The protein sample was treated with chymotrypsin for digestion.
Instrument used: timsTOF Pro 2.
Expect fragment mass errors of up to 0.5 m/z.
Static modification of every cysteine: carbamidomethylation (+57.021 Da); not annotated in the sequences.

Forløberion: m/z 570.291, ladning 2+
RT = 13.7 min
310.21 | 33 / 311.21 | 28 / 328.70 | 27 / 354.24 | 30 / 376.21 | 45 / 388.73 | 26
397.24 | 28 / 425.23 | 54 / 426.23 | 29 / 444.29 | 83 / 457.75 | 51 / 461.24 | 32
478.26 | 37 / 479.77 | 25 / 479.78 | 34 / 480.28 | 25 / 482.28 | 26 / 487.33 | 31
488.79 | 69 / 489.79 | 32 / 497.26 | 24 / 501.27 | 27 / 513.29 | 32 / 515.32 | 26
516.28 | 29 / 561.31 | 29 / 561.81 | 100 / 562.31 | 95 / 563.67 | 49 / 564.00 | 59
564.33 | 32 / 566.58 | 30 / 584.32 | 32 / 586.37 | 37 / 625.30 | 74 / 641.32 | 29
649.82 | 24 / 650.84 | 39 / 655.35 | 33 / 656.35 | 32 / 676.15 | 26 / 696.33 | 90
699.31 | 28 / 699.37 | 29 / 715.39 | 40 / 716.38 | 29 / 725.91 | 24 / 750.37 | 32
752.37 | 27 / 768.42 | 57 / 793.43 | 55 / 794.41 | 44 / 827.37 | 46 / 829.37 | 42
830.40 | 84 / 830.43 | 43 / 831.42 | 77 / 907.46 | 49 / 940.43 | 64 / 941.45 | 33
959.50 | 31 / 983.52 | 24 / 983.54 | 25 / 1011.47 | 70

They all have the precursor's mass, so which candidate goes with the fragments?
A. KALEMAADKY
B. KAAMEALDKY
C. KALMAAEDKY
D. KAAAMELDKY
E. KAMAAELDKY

Choice C (KALMAAEDKY). Matched b and y ions stand at 8 for A, 7 for B, 13 for C, 7 for D and 7 for E.

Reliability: high
Fragment annotation: 696.33 [y6], 830.40 [b8], 444.29 [b4], 625.30 [y5], 1011.47 [y9], 940.43 [y8], 425.23 [y3], 827.37 [y7], 715.39 [b7], 586.37 [b6], 941.45 [y8 13C], 310.21 [y2], 561.31 [precursor-18(2+)], 515.32 [b5], 479.77 [b9(2+)], 497.26 [b5-18]